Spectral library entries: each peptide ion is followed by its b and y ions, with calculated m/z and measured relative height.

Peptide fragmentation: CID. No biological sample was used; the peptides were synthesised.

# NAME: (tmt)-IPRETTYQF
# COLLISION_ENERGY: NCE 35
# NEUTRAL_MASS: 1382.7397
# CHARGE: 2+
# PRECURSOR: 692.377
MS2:
294.145,3 (y2)
343.254,30 (b1)
363.229,3 (b4²⁺)
413.753,4 (b5²⁺)
440.307,5 (b2)
457.208,2 (y3)
464.277,4 (b6²⁺)
545.808,21 (b7²⁺)
596.408,12 (b3)
609.838,100 (b8²⁺)
659.304,10 (y5)
725.451,4 (b4)
826.498,2 (b5)
927.546,3 (b6)
944.447,1 (y7)
1041.500,91 (y8)
1090.609,15 (b7)
1218.668,3 (b8)

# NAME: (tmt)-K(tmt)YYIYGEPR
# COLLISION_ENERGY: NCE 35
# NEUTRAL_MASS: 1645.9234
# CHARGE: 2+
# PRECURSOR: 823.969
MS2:
272.172,33 (y2)
458.236,2 (y4)
513.823,4 (b4²⁺)
587.428,12 (b1)
595.355,5 (b5²⁺)
621.299,6 (y5)
623.865,4 (b6²⁺)
688.387,24 (b7²⁺)
734.383,4 (y6)
736.913,6 (b8²⁺)
750.491,7 (b2)
897.446,5 (y7)
913.555,10 (b3)
1026.639,12 (b4)
1060.510,13 (y8)
1189.702,8 (b5)
1246.724,7 (b6)
1375.766,100 (b7)
1472.819,4 (b8)

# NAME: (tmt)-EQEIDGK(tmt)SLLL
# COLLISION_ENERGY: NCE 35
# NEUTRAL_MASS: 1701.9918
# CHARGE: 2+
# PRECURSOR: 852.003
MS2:
359.213,6 (b1)
430.294,3 (y6²⁺)
487.271,5 (b2)
487.808,1 (y7²⁺)
616.314,22 (b3)
629.856,21 (b7²⁺)
672.900,2 (y10²⁺)
673.372,24 (b8²⁺)
729.914,98 (b9²⁺)
786.456,100 (b10²⁺)
802.560,5 (y5)
844.425,56 (b5)
859.581,53 (y6)
901.446,4 (b6)
974.608,10 (y7)
1087.692,9 (y8)
1216.735,4 (y9)
1258.704,1 (b7)
1344.794,6 (y10)
1345.736,2 (b8)

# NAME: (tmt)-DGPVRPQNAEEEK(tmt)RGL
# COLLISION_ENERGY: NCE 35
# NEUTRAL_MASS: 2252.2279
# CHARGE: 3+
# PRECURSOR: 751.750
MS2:
345.224,25 (y3)
351.745,14 (y4²⁺)
377.724,4 (b5²⁺)
402.219,4 (b2)
416.266,7 (y5²⁺)
480.787,14 (y6²⁺)
547.301,7 (b8²⁺)
580.827,4 (y8²⁺)
598.340,7 (b4)
647.341,14 (b10²⁺)
702.482,36 (y4)
711.862,14 (b11²⁺)
776.384,21 (b12²⁺)
831.525,11 (y5)
877.989,7 (y13²⁺)
926.516,7 (y14²⁺)
955.013,100 (b13²⁺)
960.568,7 (y6)
1033.063,4 (b14²⁺)
1293.675,4 (b10)
1499.802,7 (y11)

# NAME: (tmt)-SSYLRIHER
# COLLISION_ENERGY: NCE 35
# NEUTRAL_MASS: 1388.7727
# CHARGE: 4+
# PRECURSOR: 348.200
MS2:
175.119,6 (y1)
221.114,3 (y3²⁺)
275.168,6 (y6³⁺)
277.656,2 (y4²⁺)
304.162,11 (y2)
317.202,6 (b1)
329.523,11 (y7³⁺)
355.706,10 (y5²⁺)
362.880,3 (b7³⁺)
404.234,34 (b2)
405.894,2 (b8³⁺)
412.248,100 (y6²⁺)
418.745,13 (b5²⁺)
441.220,2 (y3)
475.287,8 (b6²⁺)
493.780,15 (y7²⁺)
537.296,2 (y8²⁺)
543.817,2 (b7²⁺)
554.305,1 (y4)
567.298,5 (b3)

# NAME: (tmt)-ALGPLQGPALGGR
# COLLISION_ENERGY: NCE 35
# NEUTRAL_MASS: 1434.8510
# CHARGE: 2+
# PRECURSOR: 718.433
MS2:
289.162,5 (y3)
301.207,46 (b1)
378.212,1 (y8²⁺)
402.246,5 (y4)
414.291,41 (b2)
434.754,2 (y9²⁺)
471.313,30 (b3)
473.283,4 (y5)
483.280,2 (y10²⁺)
511.791,5 (y11²⁺)
568.366,4 (b4)
570.336,12 (y6)
627.357,35 (y7)
681.450,38 (b5)
755.416,14 (y8)
809.508,39 (b6)
866.530,27 (b7)
868.500,5 (y9)
963.582,7 (b8)
965.553,55 (y10)
1022.574,100 (y11)
1034.620,17 (b9)
1135.658,31 (y12)
1147.704,13 (b10)
1204.725,3 (b11)
1261.747,9 (b12)

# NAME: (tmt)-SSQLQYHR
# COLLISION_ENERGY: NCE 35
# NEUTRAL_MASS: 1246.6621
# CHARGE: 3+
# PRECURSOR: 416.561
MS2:
175.119,35 (y1)
238.124,10 (y3²⁺)
302.154,6 (y4²⁺)
312.178,26 (y2)
317.202,6 (b1)
358.696,13 (y5²⁺)
404.234,48 (b2)
422.725,3 (y6²⁺)
466.241,6 (y7²⁺)
475.241,100 (y3)
532.293,74 (b3)
537.282,29 (b7²⁺)
603.300,71 (y4)
645.377,19 (b4)
716.384,6 (y5)
773.435,6 (b5)

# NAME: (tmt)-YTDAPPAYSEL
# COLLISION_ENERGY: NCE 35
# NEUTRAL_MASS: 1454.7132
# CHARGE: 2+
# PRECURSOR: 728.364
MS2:
261.145,2 (y2)
348.177,15 (y3)
393.234,2 (b1)
494.281,2 (b2)
511.240,17 (y4)
582.277,1 (y5)
609.308,9 (b3)
679.330,37 (y6)
680.345,100 (b4)
776.383,69 (y7)
777.398,30 (b5)
847.420,4 (y8)
945.488,38 (b7)
962.447,1 (y9)
1063.494,2 (y10)
1108.551,51 (b8)
1195.583,12 (b9)

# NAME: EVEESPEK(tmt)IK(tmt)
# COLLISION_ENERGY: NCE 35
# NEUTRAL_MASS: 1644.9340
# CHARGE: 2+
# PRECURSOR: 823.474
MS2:
376.276,39 (y1)
489.360,20 (y2)
536.860,44 (y5²⁺)
574.235,3 (b5)
580.376,100 (y6²⁺)
635.840,13 (b9²⁺)
644.897,35 (y7²⁺)
671.288,4 (b6)
709.419,43 (y8²⁺)
758.953,91 (y9²⁺)
800.331,20 (b7)
846.618,7 (y3)
975.660,6 (y4)
1072.713,44 (y5)
1157.589,18 (b8)
1159.745,16 (y6)
1270.673,31 (b9)
1288.788,10 (y7)
1417.830,7 (y8)

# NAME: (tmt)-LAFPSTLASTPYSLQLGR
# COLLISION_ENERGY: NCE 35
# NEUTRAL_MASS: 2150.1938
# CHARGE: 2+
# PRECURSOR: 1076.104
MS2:
343.254,14 (b1)
345.224,1 (y3)
414.291,39 (b2)
473.283,2 (y4)
561.360,50 (b3)
586.367,2 (y5)
658.413,1 (b4)
673.399,3 (y6)
745.445,4 (b5)
795.928,1 (y15²⁺)
836.462,1 (y7)
846.492,10 (b6)
869.462,1 (y16²⁺)
933.515,31 (y8)
959.576,12 (b7)
1030.613,15 (b8)
1034.563,10 (y9)
1117.646,7 (b9)
1121.595,19 (y10)
1192.632,25 (y11)
1218.693,10 (b10)
1305.716,12 (y12)
1406.764,7 (y13)
1478.809,2 (b12)
1493.796,8 (y14)
1565.841,1 (b13)
1590.849,100 (y15)
1678.925,1 (b14)
1737.917,19 (y16)
1806.984,1 (b15)
1808.954,16 (y17)
1977.089,1 (b17)

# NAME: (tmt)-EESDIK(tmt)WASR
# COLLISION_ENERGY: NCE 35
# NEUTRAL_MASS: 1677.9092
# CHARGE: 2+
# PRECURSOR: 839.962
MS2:
333.188,3 (y3)
359.213,14 (b1)
438.766,3 (y5²⁺)
488.255,15 (b2)
495.308,21 (y6²⁺)
519.267,10 (y4)
552.822,5 (y7²⁺)
575.287,5 (b3)
580.832,7 (b6²⁺)
596.338,16 (y8²⁺)
660.859,24 (y9²⁺)
673.871,24 (b7²⁺)
690.314,100 (b4)
709.390,24 (b8²⁺)
752.906,41 (b9²⁺)
803.398,16 (b5)
876.525,10 (y5)
989.609,87 (y6)
1104.636,6 (y7)
1160.656,10 (b6)
1191.668,21 (y8)
1320.711,9 (y9)
1346.736,3 (b7)
1417.773,3 (b8)
1504.805,13 (b9)

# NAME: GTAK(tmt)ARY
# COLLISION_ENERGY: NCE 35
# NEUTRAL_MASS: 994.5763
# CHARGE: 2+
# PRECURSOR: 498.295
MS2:
182.081,9 (y1)
230.114,13 (b3)
338.182,9 (y2)
383.742,4 (y4²⁺)
407.758,100 (b6²⁺)
409.219,9 (y3)
419.261,9 (y5²⁺)
469.785,13 (y6²⁺)
587.371,17 (b4)
658.409,17 (b5)
766.477,9 (y4)
837.514,17 (y5)